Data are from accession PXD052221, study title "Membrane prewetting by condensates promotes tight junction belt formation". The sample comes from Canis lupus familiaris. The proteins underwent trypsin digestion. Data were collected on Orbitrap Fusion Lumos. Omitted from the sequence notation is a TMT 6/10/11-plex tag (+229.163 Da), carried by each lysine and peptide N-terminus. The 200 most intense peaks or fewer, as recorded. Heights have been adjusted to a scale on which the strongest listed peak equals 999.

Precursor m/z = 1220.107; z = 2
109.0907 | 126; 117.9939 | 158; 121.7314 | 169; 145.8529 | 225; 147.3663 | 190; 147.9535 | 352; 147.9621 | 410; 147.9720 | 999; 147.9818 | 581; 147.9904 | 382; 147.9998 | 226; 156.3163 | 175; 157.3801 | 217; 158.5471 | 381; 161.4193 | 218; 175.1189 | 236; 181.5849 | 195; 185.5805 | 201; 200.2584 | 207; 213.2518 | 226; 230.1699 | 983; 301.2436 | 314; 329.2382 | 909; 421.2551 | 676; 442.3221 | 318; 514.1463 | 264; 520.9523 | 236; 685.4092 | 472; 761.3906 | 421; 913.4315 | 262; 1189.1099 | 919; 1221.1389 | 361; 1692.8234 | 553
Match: VINEPGESEVFM[+15.9949]TPQDFVR, probability 0.90
Modified residues: oxidation on M12 | Formula: C105[13C]4H168N25[15N]O35S | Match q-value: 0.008 | Order taken from the database: N3-E4, P5-T13, P14-D16, F17-V18
Fragment annotation: 175.1189: y1, 230.1699: whole tag, 301.2436: a1, 329.2382: b1, 421.2551: y3, 442.3221: b2, 685.4092: b4, 761.3906: y6